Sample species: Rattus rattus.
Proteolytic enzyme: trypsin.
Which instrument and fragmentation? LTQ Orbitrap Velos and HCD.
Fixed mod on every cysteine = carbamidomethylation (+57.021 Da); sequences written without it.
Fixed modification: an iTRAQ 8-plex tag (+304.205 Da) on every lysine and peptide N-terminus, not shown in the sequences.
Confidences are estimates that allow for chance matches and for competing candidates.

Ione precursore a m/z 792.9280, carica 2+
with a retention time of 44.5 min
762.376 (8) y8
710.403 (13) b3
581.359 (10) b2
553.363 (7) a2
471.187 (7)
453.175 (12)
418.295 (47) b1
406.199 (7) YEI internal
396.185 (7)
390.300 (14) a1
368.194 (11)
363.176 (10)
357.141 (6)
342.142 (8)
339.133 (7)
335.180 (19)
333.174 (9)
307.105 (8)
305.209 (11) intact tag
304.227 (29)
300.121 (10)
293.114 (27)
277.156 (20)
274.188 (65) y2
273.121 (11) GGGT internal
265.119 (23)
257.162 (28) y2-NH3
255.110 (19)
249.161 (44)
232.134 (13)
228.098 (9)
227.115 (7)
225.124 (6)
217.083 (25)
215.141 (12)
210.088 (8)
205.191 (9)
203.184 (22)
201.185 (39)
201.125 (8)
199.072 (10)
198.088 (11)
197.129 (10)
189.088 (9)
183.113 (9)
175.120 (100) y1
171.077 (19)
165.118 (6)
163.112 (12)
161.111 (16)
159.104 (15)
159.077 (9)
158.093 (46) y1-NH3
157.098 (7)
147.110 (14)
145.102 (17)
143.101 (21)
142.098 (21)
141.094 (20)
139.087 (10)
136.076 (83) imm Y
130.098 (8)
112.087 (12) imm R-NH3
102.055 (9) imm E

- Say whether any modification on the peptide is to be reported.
  No, none to report.

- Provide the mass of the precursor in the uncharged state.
  1583.841 Da, where the mass equals 2 times (m/z − 1.00728).

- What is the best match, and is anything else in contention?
  LYEIGGGTSEVR (99%)